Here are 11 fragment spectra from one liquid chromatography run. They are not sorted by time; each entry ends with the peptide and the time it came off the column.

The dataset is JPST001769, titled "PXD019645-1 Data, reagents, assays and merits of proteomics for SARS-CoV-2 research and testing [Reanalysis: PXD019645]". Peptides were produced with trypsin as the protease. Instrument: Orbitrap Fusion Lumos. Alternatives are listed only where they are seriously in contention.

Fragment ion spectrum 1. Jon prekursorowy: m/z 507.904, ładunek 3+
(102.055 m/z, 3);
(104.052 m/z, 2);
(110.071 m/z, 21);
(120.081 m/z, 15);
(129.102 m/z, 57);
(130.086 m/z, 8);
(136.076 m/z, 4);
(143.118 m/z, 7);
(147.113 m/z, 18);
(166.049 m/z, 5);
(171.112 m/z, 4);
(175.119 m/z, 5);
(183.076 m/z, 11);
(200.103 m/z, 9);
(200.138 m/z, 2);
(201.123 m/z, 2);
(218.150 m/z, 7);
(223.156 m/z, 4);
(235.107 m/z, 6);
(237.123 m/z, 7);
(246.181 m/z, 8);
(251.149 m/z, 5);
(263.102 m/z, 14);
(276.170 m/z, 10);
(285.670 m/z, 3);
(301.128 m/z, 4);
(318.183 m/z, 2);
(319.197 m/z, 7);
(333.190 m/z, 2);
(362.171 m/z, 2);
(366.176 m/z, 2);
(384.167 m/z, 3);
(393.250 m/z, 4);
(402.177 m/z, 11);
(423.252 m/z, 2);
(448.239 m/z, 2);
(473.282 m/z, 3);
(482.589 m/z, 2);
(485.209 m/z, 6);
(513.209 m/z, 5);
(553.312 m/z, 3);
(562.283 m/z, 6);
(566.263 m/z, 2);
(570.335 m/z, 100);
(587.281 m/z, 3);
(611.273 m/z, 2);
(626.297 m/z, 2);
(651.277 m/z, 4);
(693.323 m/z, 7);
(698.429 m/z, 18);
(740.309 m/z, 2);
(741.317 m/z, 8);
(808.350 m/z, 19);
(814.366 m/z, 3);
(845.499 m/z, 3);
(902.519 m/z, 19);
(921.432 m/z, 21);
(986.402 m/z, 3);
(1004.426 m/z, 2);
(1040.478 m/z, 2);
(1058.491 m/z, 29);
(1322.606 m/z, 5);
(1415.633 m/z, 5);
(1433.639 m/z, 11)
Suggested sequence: AQTYHLDMNETAK (99%)
Explained peaks: 102.06 = imm E; 104.05 = imm M; 110.07 = imm H; 129.10 = y(1)-H2O; 130.09 = y(1)-NH3; 136.08 = imm Y; 147.11 = y(1); 183.08 = b(2)-NH3; 200.10 = b(2); 200.14 = y(2)-H2O; 201.12 = y(2)-NH3; 218.15 = y(2); 319.20 = y(3); 366.18 = internal-HLD; 384.17 = internal-TYH-H2O; 402.18 = internal-TYH; 448.24 = y(4); 562.28 = y(5); 693.32 = y(6); 808.35 = y(7); 921.43 = y(8); 1040.48 = y(9)-H2O; 1058.49 = y(9); 1322.61 = y(11); 1433.64 = y(12)-NH3
Recorded at 6.1 min

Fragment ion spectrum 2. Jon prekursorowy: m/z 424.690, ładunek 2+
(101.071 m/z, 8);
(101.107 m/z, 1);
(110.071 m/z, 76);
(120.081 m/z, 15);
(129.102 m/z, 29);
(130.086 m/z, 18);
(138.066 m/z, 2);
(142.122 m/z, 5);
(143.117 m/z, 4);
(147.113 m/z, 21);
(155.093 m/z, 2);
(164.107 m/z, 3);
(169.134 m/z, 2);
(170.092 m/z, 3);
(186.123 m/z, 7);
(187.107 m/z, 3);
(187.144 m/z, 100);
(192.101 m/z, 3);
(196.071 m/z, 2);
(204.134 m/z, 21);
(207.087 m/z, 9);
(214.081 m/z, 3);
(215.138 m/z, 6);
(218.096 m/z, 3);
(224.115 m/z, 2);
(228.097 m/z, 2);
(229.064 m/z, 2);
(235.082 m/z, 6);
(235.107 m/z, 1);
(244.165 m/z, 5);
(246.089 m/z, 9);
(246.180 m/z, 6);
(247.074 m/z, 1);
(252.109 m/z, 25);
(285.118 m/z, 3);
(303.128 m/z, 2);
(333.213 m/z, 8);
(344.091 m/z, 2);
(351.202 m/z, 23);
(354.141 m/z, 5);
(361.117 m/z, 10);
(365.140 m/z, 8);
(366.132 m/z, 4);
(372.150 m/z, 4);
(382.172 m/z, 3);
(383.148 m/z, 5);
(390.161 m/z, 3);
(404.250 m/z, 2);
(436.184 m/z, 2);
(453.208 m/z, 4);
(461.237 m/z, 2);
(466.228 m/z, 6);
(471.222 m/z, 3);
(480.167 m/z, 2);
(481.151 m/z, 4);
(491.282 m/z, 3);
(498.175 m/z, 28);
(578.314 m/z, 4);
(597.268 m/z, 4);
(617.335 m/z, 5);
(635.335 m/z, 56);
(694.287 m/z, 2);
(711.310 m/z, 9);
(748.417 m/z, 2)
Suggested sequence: HNMDFGK (99%)
Explained peaks: 101.11 = imm K; 110.07 = imm H; 120.08 = imm F; 129.10 = y(1)-H2O; 130.09 = y(1)-NH3; 147.11 = y(1); 186.12 = y(2)-H2O; 187.11 = y(2)-NH3; 204.13 = y(2); 218.10 = internal-NM-CO; 224.12 = a(2); 235.08 = b(2)-NH3; 246.09 = internal-NM; 247.07 = internal-MD; 252.11 = b(2); 351.20 = y(3); 361.12 = internal-NMD; 365.14 = b(3)-H2O; 383.15 = b(3); 466.23 = y(4); 480.17 = b(4)-H2O; 481.15 = b(4)-NH3; 498.18 = b(4); 597.27 = y(5); 694.29 = y(6)-NH3; 711.31 = y(6)
Recorded at 3.4 min

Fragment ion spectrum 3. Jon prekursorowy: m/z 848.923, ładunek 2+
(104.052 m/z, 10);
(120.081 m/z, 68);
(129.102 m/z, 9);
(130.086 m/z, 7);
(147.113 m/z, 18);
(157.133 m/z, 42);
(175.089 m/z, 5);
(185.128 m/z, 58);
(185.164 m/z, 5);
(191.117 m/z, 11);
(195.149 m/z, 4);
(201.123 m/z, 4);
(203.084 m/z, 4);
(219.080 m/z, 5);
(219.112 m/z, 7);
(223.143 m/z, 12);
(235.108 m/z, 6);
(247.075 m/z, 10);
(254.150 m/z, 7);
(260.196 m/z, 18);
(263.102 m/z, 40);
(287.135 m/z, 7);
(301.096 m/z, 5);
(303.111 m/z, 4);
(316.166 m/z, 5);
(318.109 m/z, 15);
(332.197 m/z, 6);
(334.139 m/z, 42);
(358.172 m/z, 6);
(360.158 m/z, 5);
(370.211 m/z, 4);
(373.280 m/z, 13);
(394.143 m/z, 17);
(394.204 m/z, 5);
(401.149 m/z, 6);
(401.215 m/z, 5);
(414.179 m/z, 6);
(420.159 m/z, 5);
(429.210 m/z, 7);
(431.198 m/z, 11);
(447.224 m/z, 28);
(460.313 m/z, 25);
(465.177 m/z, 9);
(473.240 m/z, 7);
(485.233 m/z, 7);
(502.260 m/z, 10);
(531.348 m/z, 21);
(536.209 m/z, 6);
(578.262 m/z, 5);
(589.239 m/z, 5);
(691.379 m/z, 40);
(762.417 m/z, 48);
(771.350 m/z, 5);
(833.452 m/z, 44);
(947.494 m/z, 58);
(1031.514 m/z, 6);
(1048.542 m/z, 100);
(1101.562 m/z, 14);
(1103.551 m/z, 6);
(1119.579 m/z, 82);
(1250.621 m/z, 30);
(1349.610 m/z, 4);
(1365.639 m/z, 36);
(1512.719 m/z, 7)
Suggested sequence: LAFDMATNAAC[+57.0215]ASLLK (99%)
Explained peaks: 104.05 = imm M; 120.08 = imm F; 129.10 = y(1)-H2O; 130.09 = y(1)-NH3; 147.11 = y(1); 157.13 = a(2); 175.09 = internal-MA-CO; 185.13 = b(2); 191.12 = internal-AF-CO; 201.12 = internal-SL; 203.08 = internal-MA; 219.08 = internal-DM-CO; 219.11 = internal-AF; 235.11 = internal-FD-CO; 247.08 = internal-DM; 260.20 = y(2); 263.10 = internal-FD; 287.14 = internal-ATN; 303.11 = internal-AAC[+57.0215]; 318.11 = internal-DMA; 332.20 = b(3); 334.14 = internal-AFD; 358.17 = internal-ATNA; 373.28 = y(3); 394.14 = internal-FDM; 429.21 = b(4)-H2O; 447.22 = b(4); 460.31 = y(4); 465.18 = internal-AFDM; 531.35 = y(5); 578.26 = b(5); 691.38 = y(6); 762.42 = y(7); 833.45 = y(8); 947.49 = y(9); 1031.51 = y(10)-NH3; 1048.54 = y(10); 1101.56 = y(11)-H2O; 1119.58 = y(11); 1250.62 = y(12); 1365.64 = y(13); 1512.72 = y(14)
Recorded at 13.6 min

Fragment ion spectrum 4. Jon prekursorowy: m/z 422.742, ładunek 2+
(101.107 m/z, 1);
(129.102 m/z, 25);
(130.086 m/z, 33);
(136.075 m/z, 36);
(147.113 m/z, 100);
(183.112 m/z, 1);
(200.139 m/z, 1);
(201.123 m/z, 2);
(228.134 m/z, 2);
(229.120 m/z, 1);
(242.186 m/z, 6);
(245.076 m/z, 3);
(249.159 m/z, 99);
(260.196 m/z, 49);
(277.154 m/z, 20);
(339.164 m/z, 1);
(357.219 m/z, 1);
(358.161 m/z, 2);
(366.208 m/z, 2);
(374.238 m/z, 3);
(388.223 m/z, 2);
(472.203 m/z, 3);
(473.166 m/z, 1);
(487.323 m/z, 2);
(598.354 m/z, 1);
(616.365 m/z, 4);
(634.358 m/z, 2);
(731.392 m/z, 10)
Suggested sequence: IDELNLK (99%)
Explained peaks: 101.11 = imm K; 129.10 = y(1)-H2O; 130.09 = y(1)-NH3; 147.11 = y(1); 200.14 = internal-LN-CO; 201.12 = a(2); 228.13 = internal-LN; 229.12 = b(2); 242.19 = y(2)-H2O; 245.08 = internal-DE; 260.20 = y(2); 358.16 = b(3); 374.24 = y(3); 472.20 = internal-DELN; 487.32 = y(4); 598.35 = y(5)-H2O; 616.37 = y(5); 731.39 = y(6)
Recorded at 7.6 min

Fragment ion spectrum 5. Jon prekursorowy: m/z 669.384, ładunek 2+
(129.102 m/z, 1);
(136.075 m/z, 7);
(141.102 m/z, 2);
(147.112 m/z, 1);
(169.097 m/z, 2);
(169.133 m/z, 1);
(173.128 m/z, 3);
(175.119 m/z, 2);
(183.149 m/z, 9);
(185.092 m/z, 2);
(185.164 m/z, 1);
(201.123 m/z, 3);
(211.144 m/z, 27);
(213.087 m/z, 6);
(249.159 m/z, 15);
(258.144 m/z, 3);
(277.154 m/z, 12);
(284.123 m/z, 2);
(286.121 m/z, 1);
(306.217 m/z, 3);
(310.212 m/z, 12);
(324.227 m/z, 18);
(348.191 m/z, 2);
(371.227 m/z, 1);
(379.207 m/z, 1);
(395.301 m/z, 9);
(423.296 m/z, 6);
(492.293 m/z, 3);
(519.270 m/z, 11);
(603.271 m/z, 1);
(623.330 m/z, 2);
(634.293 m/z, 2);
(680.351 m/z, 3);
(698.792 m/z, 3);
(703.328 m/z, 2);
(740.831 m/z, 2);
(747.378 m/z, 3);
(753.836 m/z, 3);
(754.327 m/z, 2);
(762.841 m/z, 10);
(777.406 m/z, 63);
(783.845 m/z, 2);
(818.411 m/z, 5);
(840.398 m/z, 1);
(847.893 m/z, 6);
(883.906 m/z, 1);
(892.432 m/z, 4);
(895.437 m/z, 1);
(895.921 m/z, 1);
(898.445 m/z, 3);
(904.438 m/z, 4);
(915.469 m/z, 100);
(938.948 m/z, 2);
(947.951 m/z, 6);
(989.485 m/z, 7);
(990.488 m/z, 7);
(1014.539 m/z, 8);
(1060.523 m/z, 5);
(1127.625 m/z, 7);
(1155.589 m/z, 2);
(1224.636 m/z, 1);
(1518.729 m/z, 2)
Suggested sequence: LPLVPALDAC[+57.0215]LR (99%)
Explained peaks: 141.10 = internal-PA-CO; 169.10 = internal-PA; 175.12 = y(1); 183.15 = a(2); 211.14 = b(2); 306.22 = b(3)-H2O; 310.21 = internal-PLV; 324.23 = b(3); 395.30 = a(4); 423.30 = b(4); 519.27 = y(4); 634.29 = y(5); 747.38 = y(6); 818.41 = y(7); 898.45 = y(8)-NH3; 915.47 = y(8); 1014.54 = y(9); 1127.63 = y(10)
Recorded at 14.2 min

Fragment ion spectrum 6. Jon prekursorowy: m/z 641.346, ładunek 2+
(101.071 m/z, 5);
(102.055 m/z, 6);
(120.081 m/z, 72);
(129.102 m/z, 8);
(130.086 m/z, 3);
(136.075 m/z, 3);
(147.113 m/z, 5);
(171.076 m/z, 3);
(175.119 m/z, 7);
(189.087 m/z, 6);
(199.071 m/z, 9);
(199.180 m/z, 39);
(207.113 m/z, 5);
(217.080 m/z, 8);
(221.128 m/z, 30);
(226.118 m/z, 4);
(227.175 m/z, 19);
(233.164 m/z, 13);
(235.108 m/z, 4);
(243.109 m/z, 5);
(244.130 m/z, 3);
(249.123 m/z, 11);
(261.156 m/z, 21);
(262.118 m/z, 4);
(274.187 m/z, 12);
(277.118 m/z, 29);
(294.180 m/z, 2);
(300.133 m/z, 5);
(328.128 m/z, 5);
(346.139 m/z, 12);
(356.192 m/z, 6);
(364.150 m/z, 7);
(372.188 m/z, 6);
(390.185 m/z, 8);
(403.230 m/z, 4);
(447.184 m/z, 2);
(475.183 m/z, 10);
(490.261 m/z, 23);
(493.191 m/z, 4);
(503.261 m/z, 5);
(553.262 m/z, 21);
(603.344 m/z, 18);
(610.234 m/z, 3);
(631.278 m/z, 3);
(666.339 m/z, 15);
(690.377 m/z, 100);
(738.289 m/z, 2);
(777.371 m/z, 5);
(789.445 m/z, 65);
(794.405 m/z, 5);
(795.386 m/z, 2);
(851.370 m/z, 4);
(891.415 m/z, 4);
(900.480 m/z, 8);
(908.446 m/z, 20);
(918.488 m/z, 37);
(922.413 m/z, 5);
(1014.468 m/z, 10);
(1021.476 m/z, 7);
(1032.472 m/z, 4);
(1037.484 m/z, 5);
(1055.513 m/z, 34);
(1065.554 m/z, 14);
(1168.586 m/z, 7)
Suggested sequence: ILFNQLYENK (99%)
Explained peaks: 101.07 = imm Q; 102.06 = imm E; 120.08 = imm F; 129.10 = y(1)-H2O; 130.09 = y(1)-NH3; 136.08 = imm Y; 147.11 = y(1); 199.18 = a(2); 227.18 = b(2); 244.13 = y(2)-NH3; 261.16 = y(2); 356.19 = internal-NQL; 372.19 = y(3)-H2O; 503.26 = internal-LFNQ; 553.26 = y(4); 666.34 = y(5); 777.37 = y(6)-NH3; 794.41 = y(6); 891.42 = y(7)-NH3; 908.45 = y(7); 1055.51 = y(8); 1168.59 = y(9)
Recorded at 11.0 min

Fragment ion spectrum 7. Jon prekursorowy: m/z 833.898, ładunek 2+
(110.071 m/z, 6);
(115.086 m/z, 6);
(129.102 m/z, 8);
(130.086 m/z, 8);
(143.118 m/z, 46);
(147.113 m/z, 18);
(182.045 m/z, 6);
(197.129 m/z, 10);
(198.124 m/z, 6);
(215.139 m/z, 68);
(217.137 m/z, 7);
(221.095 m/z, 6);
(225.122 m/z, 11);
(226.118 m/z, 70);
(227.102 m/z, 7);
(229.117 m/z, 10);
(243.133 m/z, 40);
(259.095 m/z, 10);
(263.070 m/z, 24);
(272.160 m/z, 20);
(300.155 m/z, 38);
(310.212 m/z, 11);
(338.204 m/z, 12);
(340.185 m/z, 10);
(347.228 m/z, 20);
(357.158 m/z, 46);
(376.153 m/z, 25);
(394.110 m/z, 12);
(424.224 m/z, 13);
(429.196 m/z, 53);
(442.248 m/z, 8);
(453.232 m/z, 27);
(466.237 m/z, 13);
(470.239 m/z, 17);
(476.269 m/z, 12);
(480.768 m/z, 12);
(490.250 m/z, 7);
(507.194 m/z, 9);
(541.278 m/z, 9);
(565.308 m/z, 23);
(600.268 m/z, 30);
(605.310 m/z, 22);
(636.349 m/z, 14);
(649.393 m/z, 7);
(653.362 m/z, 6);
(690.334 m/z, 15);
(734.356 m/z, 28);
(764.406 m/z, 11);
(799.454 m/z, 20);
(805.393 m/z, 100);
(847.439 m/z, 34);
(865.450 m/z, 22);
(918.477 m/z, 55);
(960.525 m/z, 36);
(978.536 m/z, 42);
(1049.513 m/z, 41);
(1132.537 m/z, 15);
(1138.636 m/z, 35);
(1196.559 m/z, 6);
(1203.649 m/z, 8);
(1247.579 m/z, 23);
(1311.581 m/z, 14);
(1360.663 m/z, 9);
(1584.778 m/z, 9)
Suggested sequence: ELLDM[+15.9949]MIAEEESLK (99%)
Explained peaks: 129.10 = y(1)-H2O; 130.09 = y(1)-NH3; 147.11 = y(1); 215.14 = a(2); 225.12 = b(2)-H2O; 243.13 = b(2); 338.20 = b(3)-H2O; 347.23 = y(3); 376.15 = internal-LDM[+15.9949]; 394.11 = internal-DM[+15.9949]M; 453.23 = b(4)-H2O; 476.27 = y(4); 507.19 = internal-LDM[+15.9949]M; 600.27 = b(5)-H2O; 605.31 = y(5); 734.36 = y(6); 805.39 = y(7); 918.48 = y(8); 1049.51 = y(9); 1196.56 = y(10); 1247.58 = y(11)-CH4SO; 1311.58 = y(11); 1360.66 = y(12)-CH4SO
Recorded at 14.6 min

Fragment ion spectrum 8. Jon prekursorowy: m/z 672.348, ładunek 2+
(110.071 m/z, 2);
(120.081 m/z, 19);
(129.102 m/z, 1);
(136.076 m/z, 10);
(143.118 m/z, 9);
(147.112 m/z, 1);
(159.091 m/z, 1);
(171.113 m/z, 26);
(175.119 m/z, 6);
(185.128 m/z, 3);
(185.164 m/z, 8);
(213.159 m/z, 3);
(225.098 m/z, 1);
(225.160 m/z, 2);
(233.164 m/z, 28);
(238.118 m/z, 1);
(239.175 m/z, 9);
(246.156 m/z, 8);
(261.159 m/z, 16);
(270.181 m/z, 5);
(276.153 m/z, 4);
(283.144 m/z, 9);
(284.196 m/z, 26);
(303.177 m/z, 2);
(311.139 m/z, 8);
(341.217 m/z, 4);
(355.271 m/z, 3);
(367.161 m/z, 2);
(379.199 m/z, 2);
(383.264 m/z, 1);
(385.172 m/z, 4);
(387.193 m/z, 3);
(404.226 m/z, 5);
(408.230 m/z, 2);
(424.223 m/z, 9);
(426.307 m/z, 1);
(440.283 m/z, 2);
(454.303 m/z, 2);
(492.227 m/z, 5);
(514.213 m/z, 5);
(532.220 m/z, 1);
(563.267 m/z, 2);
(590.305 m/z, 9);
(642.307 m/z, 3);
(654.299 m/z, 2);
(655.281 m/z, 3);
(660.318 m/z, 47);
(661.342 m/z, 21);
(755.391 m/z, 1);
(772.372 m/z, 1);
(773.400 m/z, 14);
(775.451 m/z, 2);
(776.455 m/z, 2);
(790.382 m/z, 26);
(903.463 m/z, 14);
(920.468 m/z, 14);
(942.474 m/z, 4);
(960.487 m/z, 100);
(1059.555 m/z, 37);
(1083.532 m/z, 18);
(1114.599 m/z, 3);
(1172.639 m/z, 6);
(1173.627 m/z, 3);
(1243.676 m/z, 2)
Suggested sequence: FLYFLPASEEK (99%)
Explained peaks: 120.08 = imm F; 129.10 = y(1)-H2O; 136.08 = imm Y; 147.11 = y(1); 233.16 = a(2); 261.16 = b(2); 276.15 = y(2); 385.17 = internal-PASE; 424.22 = b(3); 492.23 = y(4); 514.21 = internal-PASEE; 563.27 = y(5); 590.31 = y(10)-NH3++; 642.31 = y(6)-H2O; 660.32 = y(6); 755.39 = y(7)-H2O; 773.40 = y(7); 920.47 = y(8); 1083.53 = y(9)
Recorded at 13.2 min

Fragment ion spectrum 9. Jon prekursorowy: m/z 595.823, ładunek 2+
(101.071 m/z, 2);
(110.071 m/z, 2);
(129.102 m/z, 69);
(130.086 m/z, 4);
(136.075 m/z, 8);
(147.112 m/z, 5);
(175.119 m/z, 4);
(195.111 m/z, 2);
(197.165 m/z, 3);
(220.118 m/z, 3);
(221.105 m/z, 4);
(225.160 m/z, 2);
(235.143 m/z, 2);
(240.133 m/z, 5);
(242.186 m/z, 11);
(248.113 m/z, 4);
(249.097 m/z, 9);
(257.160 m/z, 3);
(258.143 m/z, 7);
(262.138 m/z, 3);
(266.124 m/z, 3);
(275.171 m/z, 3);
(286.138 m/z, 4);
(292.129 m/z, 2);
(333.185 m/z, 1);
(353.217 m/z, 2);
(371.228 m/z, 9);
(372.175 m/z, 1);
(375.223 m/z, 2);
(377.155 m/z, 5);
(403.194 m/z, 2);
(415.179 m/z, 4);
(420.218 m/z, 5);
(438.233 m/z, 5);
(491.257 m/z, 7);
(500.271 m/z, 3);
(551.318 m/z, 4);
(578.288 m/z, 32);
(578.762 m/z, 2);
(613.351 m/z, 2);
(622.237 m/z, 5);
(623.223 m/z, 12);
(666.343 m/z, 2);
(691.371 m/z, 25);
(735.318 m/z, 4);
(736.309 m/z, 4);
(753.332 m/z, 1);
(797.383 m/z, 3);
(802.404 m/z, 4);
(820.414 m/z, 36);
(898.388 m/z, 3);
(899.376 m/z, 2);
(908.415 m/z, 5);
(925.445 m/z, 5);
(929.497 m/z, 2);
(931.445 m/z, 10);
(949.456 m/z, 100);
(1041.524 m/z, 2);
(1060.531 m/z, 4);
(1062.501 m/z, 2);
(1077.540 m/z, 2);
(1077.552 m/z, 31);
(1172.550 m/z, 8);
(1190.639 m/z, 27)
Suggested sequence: LKEELSASSAR (99%)
Explained peaks: 175.12 = y(1); 225.16 = b(2)-NH3; 240.13 = internal-KE-H2O; 242.19 = b(2); 258.14 = internal-KE; 333.19 = y(3); 353.22 = b(3)-H2O; 371.23 = b(3); 372.18 = internal-EEL; 403.19 = y(4)-NH3; 420.22 = y(4); 491.26 = y(5); 500.27 = b(4); 578.29 = y(6); 613.35 = b(5); 691.37 = y(7); 802.40 = y(8)-H2O; 820.41 = y(8); 931.45 = y(9)-H2O; 949.46 = y(9); 1060.53 = y(10)-NH3; 1077.55 = y(10); 1190.64 = prec
Recorded at 4.1 min

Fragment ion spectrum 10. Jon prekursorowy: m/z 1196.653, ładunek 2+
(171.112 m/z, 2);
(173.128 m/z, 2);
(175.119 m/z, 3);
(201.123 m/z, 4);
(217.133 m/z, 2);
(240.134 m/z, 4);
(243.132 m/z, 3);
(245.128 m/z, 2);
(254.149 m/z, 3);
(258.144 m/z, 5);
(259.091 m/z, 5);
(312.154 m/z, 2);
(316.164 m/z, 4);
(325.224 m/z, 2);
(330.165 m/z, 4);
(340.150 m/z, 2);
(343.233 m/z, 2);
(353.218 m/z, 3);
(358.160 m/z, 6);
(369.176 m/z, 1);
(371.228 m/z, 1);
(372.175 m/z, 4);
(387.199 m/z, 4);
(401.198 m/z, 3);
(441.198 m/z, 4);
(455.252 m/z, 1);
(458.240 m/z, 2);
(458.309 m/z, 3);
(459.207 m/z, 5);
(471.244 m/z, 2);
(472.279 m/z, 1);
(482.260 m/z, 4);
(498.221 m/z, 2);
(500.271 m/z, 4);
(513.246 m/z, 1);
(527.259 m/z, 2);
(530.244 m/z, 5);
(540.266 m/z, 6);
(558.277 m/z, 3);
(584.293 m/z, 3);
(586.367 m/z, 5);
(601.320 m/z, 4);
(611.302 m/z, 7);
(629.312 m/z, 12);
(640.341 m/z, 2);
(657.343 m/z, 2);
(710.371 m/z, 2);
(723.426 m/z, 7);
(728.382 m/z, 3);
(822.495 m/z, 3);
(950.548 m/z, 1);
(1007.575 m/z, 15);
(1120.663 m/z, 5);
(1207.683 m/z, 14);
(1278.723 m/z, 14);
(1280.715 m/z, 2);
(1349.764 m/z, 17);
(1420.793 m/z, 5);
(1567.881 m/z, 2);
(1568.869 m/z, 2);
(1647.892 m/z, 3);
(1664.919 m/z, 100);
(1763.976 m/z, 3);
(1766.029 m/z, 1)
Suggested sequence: VASLEEVPFAAASIGQVHQGLLR (99%)
Explained peaks: 171.11 = b(2); 173.13 = internal-SL-CO; 175.12 = y(1); 201.12 = internal-SL; 217.13 = internal-PF-CO; 240.13 = b(3)-H2O; 243.13 = internal-LE; 245.13 = internal-PF; 258.14 = b(3); 259.09 = internal-EE; 312.15 = internal-SLE-H2O; 316.16 = internal-PFA; 330.17 = internal-SLE; 340.15 = internal-EEV-H2O; 343.23 = a(4); 353.22 = b(4)-H2O; 358.16 = internal-EEV; 371.23 = b(4); 372.18 = internal-LEE; 387.20 = internal-PFAA; 458.24 = internal-PFAAA; 458.31 = y(4); 459.21 = internal-SLEE; 471.24 = internal-LEEV; 472.28 = a(5); 482.26 = b(5)-H2O; 500.27 = b(5); 586.37 = y(5); 601.32 = a(6); 611.30 = b(6)-H2O; 629.31 = b(6); 710.37 = b(7)-H2O; 723.43 = y(6); 728.38 = b(7); 822.50 = y(7); 950.55 = y(8); 1007.58 = y(9); 1120.66 = y(10); 1207.68 = y(11); 1278.72 = y(12); 1349.76 = y(13); 1420.79 = y(14); 1567.88 = y(15); 1647.89 = y(16)-NH3; 1664.92 = y(16); 1763.98 = y(17)
Recorded at 13.9 min

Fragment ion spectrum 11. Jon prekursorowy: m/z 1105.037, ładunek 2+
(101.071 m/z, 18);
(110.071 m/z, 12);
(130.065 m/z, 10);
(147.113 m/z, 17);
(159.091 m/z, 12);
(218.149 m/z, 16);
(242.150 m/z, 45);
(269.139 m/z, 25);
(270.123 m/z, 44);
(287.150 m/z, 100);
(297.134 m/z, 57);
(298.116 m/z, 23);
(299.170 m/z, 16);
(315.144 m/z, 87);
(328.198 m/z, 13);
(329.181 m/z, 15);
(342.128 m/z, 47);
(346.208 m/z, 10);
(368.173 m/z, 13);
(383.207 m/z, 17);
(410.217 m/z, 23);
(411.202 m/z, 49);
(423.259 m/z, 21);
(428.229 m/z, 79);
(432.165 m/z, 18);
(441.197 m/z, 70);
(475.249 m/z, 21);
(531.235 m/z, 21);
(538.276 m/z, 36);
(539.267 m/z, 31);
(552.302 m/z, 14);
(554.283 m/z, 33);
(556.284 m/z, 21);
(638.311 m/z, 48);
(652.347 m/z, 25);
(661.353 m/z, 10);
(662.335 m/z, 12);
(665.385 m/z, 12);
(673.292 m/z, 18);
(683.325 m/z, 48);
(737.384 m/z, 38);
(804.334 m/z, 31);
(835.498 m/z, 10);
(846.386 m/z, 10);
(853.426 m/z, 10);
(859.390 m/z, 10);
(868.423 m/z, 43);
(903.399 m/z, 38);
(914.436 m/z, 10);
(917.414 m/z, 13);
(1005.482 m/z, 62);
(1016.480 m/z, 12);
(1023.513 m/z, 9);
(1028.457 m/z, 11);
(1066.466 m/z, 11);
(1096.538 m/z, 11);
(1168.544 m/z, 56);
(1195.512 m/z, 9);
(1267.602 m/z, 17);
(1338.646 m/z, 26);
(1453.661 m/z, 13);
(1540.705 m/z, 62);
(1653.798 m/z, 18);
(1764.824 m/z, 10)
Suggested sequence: QWIQISDAVYHMVYEQAK (99%)
Explained peaks: 101.07 = a(1); 110.07 = imm H; 147.11 = y(1); 159.09 = imm W; 218.15 = y(2); 242.15 = internal-IQ; 287.15 = a(2); 297.13 = b(2)-H2O; 298.12 = b(2)-NH3; 315.14 = b(2); 328.20 = y(3)-H2O; 329.18 = y(3)-NH3; 346.21 = y(3); 368.17 = internal-HMV; 410.22 = b(3)-H2O; 411.20 = b(3)-NH3; 428.23 = b(3); 475.25 = y(4); 531.24 = internal-VYHM; 538.28 = b(4)-H2O; 539.27 = b(4)-NH3; 556.28 = b(4); 638.31 = y(5); 652.35 = b(5)-NH3; 662.34 = b(11)-H2O++; 737.38 = y(6); 853.43 = b(7)-H2O; 859.39 = b(14)-NH3++; 868.42 = y(7); 1005.48 = y(8); 1023.51 = b(9)-H2O; 1096.54 = prec-NH3++; 1168.54 = y(9); 1267.60 = y(10); 1338.65 = y(11); 1453.66 = y(12); 1540.71 = y(13); 1653.80 = y(14); 1764.82 = y(15)-NH3
Recorded at 14.4 min